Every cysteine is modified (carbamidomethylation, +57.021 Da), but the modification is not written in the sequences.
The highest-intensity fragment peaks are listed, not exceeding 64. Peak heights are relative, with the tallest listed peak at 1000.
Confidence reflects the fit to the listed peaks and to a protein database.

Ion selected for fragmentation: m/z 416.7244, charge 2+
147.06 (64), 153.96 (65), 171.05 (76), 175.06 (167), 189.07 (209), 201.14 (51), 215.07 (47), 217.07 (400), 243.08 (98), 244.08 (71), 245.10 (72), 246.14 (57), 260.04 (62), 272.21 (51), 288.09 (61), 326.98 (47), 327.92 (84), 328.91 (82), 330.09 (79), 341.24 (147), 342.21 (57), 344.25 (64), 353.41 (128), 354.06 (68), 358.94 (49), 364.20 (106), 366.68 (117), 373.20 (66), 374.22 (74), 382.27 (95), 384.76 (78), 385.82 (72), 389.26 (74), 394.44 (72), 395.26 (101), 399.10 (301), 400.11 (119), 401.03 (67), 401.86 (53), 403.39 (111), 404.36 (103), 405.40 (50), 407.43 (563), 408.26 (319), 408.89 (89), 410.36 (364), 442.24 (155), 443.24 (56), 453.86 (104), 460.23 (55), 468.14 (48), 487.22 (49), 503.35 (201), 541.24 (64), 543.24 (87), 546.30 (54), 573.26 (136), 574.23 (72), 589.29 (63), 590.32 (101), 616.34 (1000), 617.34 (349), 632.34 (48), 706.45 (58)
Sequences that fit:
1. SELENIK, 90%
Elemental formula: C35H61N9O14
Calculated mass: 831.4338 Da
Precursor error: +0.5 ppm
Share of listed intensity explained: 38%
Bonds covered: 5 of 6
Order taken from the database: S1-E2
Explained peaks: 616.34 (y5), 407.43 (precursor-H2O^2), 217.07 (b2), 617.34 (y5 isotope), 189.07 (a2), 503.35 (y4), 573.26 (b5), 243.08 (y2-NH3 or y4-H2O^2), 374.22 (y3), 147.06 (y1)

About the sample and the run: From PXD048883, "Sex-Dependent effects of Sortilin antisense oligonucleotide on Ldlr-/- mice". In terms of species, the sample is from Mus musculus. The study tests whether silencing sortilin with an antisense oligonucleotide reduces atherosclerosis and vascular calcification, and whether the effect depends on sex. Male and female Ldlr-deficient mice on a high-fat diet received a control antisense oligonucleotide or the sortilin one for 15 weeks (n=5 per group). Aortic arches were analysed by label-free proteomics. Recorded for this sample: material: aortic arch; genotype: Ldlr knockout; medium: high-fat diet; time: 15 weeks of treatment; treatment: control antisense oligonucleotide (ASO-CT). The protein sample was treated with trypsin for digestion. For these measurements the instrument was Orbitrap Fusion Lumos and fragmentation was done by CID. Fragment m/z values are accurate only to about 0.5.